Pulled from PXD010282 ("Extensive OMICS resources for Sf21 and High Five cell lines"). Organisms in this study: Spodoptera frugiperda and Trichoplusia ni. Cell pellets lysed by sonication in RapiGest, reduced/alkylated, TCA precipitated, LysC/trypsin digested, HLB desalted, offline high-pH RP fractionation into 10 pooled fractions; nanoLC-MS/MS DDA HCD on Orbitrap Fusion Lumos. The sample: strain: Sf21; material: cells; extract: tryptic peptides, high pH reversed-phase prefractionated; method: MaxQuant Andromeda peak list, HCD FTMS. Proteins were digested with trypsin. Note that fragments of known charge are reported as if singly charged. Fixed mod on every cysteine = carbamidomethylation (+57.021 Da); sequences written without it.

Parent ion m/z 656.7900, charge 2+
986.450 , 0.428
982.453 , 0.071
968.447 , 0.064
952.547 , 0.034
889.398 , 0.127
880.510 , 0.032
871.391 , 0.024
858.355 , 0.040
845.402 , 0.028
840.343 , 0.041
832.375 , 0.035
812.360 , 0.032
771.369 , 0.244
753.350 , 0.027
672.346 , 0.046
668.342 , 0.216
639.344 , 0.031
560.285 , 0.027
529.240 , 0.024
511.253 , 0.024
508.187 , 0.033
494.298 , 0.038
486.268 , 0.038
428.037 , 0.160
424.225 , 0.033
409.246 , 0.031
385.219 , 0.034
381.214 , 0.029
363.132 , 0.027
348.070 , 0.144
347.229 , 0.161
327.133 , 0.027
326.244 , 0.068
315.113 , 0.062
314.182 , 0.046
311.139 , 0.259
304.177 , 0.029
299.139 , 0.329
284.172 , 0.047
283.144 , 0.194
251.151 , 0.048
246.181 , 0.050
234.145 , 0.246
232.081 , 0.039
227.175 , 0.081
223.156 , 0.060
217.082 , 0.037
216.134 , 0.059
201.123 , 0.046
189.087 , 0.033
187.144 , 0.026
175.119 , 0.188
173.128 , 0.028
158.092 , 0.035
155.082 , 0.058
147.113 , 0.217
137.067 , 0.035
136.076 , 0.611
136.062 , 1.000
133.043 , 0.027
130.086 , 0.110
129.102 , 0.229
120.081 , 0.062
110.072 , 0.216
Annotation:
147.113	y(1)
284.172	y(2)
385.219	y(3)
486.268	y(4)
672.346	y(5)
832.375	y(6)
889.398	y(7)
986.450	y(8)
327.133	b(2)
129.102	y(1)-H2O
130.086	y(1)-NH3
871.391	y(7)-H2O
968.447	y(8)-H2O
299.139	a(2)
315.113	int. PGC
110.072	imm. H
133.043	imm. C(cam)
136.076	imm. Y
Top candidate: YYPGCWTTHK (prob. 99%)
Elemental formula: C61H81N15O16S | Calculated monoisotopic mass: 1311.5706 Da | Bonds covered: 8 of 9 | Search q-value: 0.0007 | Residues whose order the peaks leave open: none